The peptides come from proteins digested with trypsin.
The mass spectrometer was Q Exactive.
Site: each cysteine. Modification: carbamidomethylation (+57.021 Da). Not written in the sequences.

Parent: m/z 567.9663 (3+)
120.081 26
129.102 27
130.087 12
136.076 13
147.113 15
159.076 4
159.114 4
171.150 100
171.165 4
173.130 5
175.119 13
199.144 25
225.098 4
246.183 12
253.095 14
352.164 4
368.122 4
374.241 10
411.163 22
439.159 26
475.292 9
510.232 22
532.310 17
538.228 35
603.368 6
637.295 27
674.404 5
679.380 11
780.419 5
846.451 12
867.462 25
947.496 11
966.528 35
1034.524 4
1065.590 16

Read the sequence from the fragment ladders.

Precursor record: m/z 567.9663 | charge 3+ | neutral mass 1700.877 Da.

Beginning at water plus a proton (19.018), read the y ions from the C-terminus:
y1 147.113: +128.095 = K
y2 246.183: +99.070 = V
y 374.241: +128.058 = a mass that would fit Q, or A + G
y 475.292: +101.051 = T
y 532.310: +57.018 = G
y 679.380: +147.070 = F
y 780.419: +101.039 = T
y 867.462: +87.043 = S
y 966.528: +99.066 = V
y 1065.590: +99.062 = V
The whole peptide (MH+) lies 636.29 above the last y ion, matching a stretch that the mass alone does not identify

b ladder from the N-terminus, baseline proton = 1.007:
b2 199.144: +198.137 = a gap consistent with V + V
b 637.295: +438.151 = a stretch that the mass alone does not identify

Reading, N- to C-terminus: [198.137][438.151]VVSTFGT[128.058]VK (unresolved stretches are given as masses).

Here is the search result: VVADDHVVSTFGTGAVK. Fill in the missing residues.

198.137 Da is VV, whose residues add up to 198.137.
438.151 Da is ADDH, whose residues add up to 438.150.
128.058 Da is GA, whose residues add up to 128.059.
The whole peptide comes to 1700.873 Da, against 1700.877 measured.

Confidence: almost certain
Fragment assignments: a(2) (171.15); y(10) (966.53); y(1)-18 (129.10); b(6) (637.30); int ADDH (439.16); immonium F (120.08); y(9) (867.46); b(2) (199.14); y(6) (532.31); y(11) (1065.59); y(1) (147.11); int DH (253.10); y(2) (246.18); y(1)-17 (130.09); y(7) (679.38); y(4) (374.24); y(5) (475.29); y(8) (780.42); int GT (159.08); int DDH (368.12); int DH-28 (225.10); int DHV (352.16); y(3)(2+) (159.11)
Further peaks fit a co-eluting peptide: VSTGDAMILAR [z=2] - y(1) (175.12); y(5) (603.37); y(6) (674.40); y(8) (846.45); y(9) (947.50)